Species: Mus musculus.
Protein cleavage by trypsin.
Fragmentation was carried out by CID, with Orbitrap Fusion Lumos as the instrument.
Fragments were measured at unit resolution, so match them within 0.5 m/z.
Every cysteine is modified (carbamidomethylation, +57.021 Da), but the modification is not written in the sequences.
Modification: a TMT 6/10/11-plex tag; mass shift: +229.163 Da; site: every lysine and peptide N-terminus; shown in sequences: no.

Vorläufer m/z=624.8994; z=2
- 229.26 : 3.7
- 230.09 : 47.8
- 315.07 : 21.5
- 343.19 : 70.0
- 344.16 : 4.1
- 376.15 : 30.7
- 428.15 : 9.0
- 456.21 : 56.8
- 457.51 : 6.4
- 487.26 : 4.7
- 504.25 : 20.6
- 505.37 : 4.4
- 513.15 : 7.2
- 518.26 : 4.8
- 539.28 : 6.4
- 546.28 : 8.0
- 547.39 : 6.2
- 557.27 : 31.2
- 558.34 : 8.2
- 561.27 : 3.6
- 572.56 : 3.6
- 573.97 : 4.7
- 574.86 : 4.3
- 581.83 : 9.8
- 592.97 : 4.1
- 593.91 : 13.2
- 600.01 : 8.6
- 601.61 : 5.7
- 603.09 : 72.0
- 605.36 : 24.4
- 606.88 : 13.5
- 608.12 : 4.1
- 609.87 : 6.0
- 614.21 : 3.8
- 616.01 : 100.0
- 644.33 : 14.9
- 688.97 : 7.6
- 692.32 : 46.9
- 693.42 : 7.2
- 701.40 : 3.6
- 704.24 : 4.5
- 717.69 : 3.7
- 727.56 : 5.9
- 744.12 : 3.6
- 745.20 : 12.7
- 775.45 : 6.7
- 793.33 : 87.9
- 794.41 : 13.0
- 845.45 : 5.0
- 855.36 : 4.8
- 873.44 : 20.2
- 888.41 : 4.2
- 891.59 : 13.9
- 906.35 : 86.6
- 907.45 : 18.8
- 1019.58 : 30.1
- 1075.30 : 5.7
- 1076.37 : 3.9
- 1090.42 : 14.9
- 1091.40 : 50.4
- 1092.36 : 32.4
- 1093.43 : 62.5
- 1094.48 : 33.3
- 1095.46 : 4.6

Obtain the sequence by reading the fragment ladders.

The precursor ion (m/z 624.8994, charge 2+) has a neutral mass of 1247.784 Da.

y series, read from the C-terminus, beginning at water plus a proton (19.018):
y1 376.15: +357.13 = K(+229.16)
y2 504.25: +128.10 = Q
y3 605.36: +101.11 = T
y4 692.32: +86.96 = S
y5 793.33: +101.01 = T
y6 906.35: +113.02 = L/I
The whole peptide (MH+) lies 342.44 above the last y ion, matching L/I with the terminal +229.16

Beginning at a proton (1.007), read the b ions from the N-terminus:
b1 343.19: +342.18 = L/I with the terminal +229.16
b2 456.21: +113.02 = L/I
b3 557.27: +101.06 = T
b4 644.33: +87.06 = S
b6 873.44: +229.11 = a gap that could be D + N, or Q + T
Going from the last b ion to the whole peptide (MH+ minus water): 357.34 = K(+229.16)

The matched peptide reads LLTSTQK and has a calculated mass of 1247.785 Da. Note that the steps do not separate L from I.

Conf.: secure
Marked peaks: [(315.07, "a1"), (343.19, "b1"), (376.15, "y1"), (428.15, "a2"), (456.21, "b2"), (487.26, "y2-NH3"), (504.25, "y2"), (505.37, "y2 iso1"), (539.28, "b3-H2O"), (557.27, "b3"), (558.34, "b3 iso1"), (605.36, "y3"), (616.01, "precursor-H2O++"), (644.33, "b4"), (692.32, "y4"), (693.42, "y4 iso1"), (775.45, "y5-H2O"), (793.33, "y5"), (794.41, "y5 iso1"), (845.45, "a6"), (855.36, "b6-H2O"), (873.44, "b6"), (888.41, "y6-H2O"), (906.35, "y6"), (907.45, "y6 iso1")]